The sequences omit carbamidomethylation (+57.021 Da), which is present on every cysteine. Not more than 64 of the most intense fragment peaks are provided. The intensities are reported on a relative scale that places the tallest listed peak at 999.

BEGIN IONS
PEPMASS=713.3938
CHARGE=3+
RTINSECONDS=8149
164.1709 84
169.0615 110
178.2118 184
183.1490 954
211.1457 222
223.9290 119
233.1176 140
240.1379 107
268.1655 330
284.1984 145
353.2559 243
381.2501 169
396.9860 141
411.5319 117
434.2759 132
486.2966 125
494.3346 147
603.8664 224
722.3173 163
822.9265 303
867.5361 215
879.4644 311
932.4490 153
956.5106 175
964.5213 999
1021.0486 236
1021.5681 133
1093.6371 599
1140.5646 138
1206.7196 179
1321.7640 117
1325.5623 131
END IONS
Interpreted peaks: [(486.2966, "y4"), (867.5361, "y7 +PRK"), (434.2759, "y7++"), (1093.6371, "y9 +PE"), (1206.7196, "y10 +L"), (603.8664, "y10++"), (1321.7640, "y11 +D"), (822.9265, "y13++ +YC"), (879.4644, "y14++ +L"), (964.5213, "y16++ +GL"), (1021.0486, "y17++ +I"), (211.1457, "b2 +PI"), (268.1655, "b3 +G"), (381.2501, "b4 +L"), (494.3346, "b5 +L"), (932.4490, "b8 +YCD"), (183.1490, "a2"), (353.2559, "a4"), (284.1984, "int IGL")]
Leading candidate: PIGLLYCDLPEPRKPLEK [99%]
Modifications: only the fixed ones | Calculated monoisotopic mass: 2137.1605 Da | Precursor mass error: -0.5 ppm | Matched intensity: 77% | Bond coverage: 10 of 17 | Termini: one end was not made by the enzyme | Stretches of unproven order: Y6-C7, P10-E11, P12-K14, P15-K18

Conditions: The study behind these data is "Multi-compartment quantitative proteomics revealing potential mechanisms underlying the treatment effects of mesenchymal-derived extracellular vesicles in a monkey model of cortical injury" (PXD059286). The biological source of the sample is Macaca mulatta. Experimental condition: material: depleted plasma; health: cortical injury of primary motor cortex; time: 14 days after injury (before second infusion). The digest was prepared with trypsin. Fragmentation by HCD; spectra measured on Orbitrap Fusion Lumos.